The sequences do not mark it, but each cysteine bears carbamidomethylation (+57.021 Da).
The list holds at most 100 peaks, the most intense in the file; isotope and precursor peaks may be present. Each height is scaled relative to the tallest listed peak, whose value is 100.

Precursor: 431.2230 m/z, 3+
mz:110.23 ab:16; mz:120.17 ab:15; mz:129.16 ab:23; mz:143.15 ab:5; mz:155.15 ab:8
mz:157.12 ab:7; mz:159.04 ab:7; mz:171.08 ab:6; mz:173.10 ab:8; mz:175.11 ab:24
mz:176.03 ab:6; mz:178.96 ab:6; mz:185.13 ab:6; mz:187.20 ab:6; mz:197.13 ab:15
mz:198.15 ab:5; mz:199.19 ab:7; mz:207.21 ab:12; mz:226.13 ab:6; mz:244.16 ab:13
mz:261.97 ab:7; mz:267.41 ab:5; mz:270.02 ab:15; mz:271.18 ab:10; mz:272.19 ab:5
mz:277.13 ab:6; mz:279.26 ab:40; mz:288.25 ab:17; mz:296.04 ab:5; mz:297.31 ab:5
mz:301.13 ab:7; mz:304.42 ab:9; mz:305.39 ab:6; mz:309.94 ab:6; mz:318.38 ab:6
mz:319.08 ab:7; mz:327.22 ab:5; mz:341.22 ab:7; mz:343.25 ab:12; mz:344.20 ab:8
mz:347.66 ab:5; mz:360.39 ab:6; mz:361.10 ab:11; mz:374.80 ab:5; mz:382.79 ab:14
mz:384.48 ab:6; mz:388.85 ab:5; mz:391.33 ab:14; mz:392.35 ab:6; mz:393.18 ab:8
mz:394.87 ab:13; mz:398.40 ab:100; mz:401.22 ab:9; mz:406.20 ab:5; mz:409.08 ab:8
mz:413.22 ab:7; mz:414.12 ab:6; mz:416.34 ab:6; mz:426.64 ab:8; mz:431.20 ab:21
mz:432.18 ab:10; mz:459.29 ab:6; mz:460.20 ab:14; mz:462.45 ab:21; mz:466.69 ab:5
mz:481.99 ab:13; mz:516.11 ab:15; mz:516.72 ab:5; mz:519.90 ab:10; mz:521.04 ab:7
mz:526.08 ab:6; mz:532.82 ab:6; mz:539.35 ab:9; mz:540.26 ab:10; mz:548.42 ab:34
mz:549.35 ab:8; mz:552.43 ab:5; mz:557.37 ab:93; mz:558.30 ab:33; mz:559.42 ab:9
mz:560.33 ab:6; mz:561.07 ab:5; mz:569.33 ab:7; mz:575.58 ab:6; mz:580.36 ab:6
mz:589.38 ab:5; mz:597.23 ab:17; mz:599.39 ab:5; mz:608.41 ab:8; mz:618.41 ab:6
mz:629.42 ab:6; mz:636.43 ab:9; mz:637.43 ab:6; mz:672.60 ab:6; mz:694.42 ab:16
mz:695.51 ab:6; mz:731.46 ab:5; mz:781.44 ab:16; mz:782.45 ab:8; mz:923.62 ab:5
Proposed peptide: VPGDAASHPVWR
How sure: 0.99
Alternatives: none found
PTMs: none; Monoisotopic mass: 1290.6469 Da; Mass error: +0.2 ppm; Explained intensity: 48%; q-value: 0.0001; Neutral mass: 1290.647 Da
Peak assignments: 110.23 = imm(H), 157.12 = y(1)-H2O, 159.04 = imm(W), 175.11 = y(1), 197.13 = b(2), 226.13 = a(3), 279.26 = y(4)(2+), 343.25 = y(2)-H2O, 361.10 = y(2), 391.33 = y(6)(2+), 398.40 = y(11)(3+), 426.64 = y(7)(2+), 460.20 = y(3), 462.45 = y(8)(2+), 519.90 = y(9)(2+), 539.35 = y(4)-H2O or y(10)-H2O(2+), 540.26 = y(4)-NH3, 548.42 = y(10)(2+), 557.37 = y(4), 558.30 = y(4) 13C, 597.23 = y(11)(2+), 694.42 = y(5), 695.51 = y(5) 13C, 781.44 = y(6), 782.45 = y(6) 13C

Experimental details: The material is from Methylorubrum extorquens PA1. Sample details: strain: PA1; material: bacterial cells; setting: in planta (Arabidopsis thaliana phyllosphere). The digesting enzyme was trypsin. Spectra from Orbitrap Fusion, fragmentation method HCD. Fragment m/z values are accurate only to about 0.5.